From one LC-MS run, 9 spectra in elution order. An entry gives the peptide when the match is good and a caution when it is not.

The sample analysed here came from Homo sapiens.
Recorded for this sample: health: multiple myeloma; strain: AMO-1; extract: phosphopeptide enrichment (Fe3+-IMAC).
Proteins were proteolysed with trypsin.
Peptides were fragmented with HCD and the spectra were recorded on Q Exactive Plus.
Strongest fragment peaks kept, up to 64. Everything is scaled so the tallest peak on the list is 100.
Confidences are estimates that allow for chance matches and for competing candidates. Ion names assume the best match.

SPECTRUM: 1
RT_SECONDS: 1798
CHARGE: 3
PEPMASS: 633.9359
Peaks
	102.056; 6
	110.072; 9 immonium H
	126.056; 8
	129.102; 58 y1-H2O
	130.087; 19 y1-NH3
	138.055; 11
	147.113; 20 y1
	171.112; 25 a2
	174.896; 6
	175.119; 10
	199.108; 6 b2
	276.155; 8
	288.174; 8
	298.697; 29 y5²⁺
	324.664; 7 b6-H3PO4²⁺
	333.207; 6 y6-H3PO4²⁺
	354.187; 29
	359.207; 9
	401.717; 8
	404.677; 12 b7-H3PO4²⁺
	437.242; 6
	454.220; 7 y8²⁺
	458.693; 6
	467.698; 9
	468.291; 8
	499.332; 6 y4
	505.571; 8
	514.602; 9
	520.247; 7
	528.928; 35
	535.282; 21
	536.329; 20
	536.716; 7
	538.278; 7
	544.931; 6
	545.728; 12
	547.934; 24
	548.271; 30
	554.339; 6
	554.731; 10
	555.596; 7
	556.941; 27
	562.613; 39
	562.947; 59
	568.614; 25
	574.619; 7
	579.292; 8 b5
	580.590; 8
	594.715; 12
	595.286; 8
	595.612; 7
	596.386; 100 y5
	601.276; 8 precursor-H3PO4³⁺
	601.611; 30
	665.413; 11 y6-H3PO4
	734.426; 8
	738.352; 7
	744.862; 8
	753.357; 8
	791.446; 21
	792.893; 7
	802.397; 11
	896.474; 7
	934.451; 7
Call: TPSRHS[Phospho]C[Carbamidomethyl]SGSS[Phospho]PPRVK
Estimated confidence: likely
Other candidates: TPS[Phospho]RHSC[Carbamidomethyl]SGSS[Phospho]PPRVK [unlikely]; T[Phospho]PSRHSC[Carbamidomethyl]SGSS[Phospho]PPRVK [unlikely]
Same sequence; the site is what is uncertain.
Observed mass: 1898.786 Da

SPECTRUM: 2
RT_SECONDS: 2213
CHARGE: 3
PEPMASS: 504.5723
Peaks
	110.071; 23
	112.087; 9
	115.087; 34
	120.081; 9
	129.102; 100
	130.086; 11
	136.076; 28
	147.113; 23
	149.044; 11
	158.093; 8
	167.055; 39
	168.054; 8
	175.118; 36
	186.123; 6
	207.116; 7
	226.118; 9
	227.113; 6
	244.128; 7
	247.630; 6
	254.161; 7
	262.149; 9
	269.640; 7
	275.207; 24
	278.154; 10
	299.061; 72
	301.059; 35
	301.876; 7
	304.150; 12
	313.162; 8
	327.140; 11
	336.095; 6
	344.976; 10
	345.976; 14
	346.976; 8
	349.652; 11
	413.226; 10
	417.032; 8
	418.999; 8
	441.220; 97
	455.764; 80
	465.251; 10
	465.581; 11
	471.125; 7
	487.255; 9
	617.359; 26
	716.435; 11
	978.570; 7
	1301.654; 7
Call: unknown
Observed mass: 1510.695 Da

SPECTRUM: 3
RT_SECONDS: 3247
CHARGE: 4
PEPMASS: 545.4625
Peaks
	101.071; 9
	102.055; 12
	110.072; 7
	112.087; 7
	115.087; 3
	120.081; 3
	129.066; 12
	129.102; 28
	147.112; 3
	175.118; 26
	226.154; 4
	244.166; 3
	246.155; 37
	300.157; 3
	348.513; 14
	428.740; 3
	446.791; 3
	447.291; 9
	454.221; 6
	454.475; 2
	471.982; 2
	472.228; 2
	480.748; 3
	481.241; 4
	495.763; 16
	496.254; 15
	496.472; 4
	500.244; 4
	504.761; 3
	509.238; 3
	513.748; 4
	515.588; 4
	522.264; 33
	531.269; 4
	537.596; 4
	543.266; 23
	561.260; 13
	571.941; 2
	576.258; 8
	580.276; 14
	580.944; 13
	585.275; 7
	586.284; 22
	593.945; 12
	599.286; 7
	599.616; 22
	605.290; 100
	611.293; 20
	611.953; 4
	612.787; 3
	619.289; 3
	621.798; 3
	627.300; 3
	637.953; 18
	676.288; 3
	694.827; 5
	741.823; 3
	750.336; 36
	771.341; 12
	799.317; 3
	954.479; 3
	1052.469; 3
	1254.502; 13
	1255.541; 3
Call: no confident match
Observed mass: 2177.821 Da

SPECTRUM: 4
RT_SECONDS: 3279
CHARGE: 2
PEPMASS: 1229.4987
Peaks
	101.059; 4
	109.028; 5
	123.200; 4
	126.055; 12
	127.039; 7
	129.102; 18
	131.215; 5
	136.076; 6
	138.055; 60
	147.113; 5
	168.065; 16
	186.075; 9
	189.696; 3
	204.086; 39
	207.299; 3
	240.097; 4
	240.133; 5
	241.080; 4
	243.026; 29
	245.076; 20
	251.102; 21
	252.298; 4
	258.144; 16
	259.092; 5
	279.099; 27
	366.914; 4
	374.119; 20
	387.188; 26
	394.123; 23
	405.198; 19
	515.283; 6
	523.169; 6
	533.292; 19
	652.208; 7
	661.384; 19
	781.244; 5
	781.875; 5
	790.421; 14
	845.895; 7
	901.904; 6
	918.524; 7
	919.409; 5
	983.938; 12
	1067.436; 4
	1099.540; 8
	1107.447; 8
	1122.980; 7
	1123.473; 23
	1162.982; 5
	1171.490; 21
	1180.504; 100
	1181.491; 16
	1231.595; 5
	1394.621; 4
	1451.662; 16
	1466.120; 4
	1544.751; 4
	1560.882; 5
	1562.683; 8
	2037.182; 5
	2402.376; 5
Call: unidentified
Observed mass: 2456.983 Da

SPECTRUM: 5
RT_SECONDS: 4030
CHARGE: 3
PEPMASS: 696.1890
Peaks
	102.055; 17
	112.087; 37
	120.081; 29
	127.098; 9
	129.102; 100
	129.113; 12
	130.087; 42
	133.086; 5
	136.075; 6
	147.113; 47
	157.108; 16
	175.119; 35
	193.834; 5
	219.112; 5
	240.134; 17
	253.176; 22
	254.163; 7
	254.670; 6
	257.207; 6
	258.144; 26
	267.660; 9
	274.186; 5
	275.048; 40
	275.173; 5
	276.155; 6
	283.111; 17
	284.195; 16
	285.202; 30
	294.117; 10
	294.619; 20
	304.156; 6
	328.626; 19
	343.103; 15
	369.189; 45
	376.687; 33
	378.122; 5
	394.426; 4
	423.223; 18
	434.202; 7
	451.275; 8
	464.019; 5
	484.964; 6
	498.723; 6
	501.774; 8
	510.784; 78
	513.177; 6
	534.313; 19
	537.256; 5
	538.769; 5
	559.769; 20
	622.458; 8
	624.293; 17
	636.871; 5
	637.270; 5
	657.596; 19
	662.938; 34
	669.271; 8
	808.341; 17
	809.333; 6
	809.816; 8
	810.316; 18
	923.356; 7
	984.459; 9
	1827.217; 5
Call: none found
Observed mass: 2085.545 Da

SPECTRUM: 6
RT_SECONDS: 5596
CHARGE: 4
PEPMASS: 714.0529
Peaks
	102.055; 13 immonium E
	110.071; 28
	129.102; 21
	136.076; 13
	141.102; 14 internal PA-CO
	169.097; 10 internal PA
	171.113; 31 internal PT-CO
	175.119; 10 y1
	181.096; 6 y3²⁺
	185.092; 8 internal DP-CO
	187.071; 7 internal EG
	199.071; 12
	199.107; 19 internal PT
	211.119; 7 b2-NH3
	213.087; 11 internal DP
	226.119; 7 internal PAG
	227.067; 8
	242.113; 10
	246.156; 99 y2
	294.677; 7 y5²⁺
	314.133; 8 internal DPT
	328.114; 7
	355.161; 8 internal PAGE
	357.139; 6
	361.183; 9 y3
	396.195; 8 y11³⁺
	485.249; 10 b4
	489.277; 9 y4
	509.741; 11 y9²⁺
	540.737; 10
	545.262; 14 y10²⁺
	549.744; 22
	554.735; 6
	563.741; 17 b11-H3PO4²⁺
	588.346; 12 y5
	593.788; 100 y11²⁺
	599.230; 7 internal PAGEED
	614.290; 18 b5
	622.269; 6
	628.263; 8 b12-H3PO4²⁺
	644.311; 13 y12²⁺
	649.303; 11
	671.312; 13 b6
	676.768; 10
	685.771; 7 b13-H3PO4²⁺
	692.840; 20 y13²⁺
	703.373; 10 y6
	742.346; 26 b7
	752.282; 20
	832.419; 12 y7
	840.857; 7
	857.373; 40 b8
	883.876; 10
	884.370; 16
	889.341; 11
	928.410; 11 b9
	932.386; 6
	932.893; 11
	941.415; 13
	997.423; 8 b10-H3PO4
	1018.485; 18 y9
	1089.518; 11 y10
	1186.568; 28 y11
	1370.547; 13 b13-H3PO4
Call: ARQEEGADAS[Phospho]EEDPTPAGEEDVKDAR isolated at M+1
Estimated confidence: probable
Theoretical neutral mass: 2851.1781 Da; Intensity explained: 73%; Observed mass: 2852.182 Da (M+1 peak); Order not fixed by the main ion series: A1-E4, S10-D13, G18-E19

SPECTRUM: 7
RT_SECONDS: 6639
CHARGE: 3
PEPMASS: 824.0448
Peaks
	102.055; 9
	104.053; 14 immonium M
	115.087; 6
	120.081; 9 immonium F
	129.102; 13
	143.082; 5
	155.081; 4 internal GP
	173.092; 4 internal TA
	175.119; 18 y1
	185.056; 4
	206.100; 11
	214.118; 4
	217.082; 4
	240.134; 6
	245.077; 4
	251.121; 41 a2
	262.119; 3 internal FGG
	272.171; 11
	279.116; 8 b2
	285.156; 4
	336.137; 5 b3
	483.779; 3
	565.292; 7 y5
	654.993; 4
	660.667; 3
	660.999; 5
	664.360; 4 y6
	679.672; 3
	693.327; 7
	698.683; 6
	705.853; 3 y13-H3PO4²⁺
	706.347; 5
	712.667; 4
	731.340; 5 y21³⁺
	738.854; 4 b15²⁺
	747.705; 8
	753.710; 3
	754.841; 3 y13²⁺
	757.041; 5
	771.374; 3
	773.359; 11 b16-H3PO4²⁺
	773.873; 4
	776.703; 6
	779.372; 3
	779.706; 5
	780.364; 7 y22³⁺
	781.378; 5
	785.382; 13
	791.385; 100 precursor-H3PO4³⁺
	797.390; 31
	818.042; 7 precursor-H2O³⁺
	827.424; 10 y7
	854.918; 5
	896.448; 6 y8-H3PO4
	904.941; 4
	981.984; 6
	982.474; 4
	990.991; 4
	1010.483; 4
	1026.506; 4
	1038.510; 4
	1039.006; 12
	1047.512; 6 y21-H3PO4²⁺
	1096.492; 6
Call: MFGGPGTASRPSSSRS[Phospho]YVTTSTR
Estimated confidence: likely
Observed mass: 2469.113 Da

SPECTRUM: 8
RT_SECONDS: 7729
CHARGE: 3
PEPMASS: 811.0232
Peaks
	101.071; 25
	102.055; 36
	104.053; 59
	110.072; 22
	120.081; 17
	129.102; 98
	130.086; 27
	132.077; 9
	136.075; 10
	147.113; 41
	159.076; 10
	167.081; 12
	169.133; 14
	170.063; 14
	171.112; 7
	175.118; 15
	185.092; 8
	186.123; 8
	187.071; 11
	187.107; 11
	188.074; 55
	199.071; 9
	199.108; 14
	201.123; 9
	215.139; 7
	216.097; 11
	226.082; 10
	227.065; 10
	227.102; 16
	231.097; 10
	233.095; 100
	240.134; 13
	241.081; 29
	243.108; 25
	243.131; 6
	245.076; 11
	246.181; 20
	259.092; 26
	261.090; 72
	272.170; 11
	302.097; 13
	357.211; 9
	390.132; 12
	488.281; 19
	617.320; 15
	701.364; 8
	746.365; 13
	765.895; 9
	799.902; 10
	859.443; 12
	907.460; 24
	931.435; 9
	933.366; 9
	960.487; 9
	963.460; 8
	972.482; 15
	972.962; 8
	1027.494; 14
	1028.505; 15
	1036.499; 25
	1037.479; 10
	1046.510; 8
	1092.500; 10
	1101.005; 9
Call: not identified
Observed mass: 2430.048 Da

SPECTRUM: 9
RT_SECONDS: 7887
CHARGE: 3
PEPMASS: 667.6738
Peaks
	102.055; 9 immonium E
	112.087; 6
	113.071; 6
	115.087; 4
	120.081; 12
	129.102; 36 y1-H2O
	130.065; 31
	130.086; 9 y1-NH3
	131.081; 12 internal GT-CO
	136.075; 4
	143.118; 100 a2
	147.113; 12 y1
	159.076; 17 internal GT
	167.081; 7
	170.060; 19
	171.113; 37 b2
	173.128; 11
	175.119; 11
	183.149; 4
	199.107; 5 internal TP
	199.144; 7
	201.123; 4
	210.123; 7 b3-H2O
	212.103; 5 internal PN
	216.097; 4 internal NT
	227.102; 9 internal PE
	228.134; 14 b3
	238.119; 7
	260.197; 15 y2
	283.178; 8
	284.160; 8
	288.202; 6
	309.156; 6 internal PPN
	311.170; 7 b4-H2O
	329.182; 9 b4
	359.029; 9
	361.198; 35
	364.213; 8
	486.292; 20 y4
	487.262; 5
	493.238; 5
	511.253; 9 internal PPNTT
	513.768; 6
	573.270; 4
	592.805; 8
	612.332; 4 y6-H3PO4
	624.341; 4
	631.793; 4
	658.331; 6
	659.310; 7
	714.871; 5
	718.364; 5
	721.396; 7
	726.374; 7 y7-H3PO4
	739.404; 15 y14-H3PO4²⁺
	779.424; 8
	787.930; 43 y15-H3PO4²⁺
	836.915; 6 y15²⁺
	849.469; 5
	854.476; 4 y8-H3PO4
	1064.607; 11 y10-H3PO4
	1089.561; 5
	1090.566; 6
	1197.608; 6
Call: GIGTPPNTTPIKNGS[Phospho]PEIK
Estimated confidence: confident
Theoretical neutral mass: 1999.9980 Da; Precursor error: +0.8 ppm; Intensity explained: 59%; Observed mass: 2000.000 Da; Order not fixed by the main ion series: G1-I2, P5-S15, P16-E17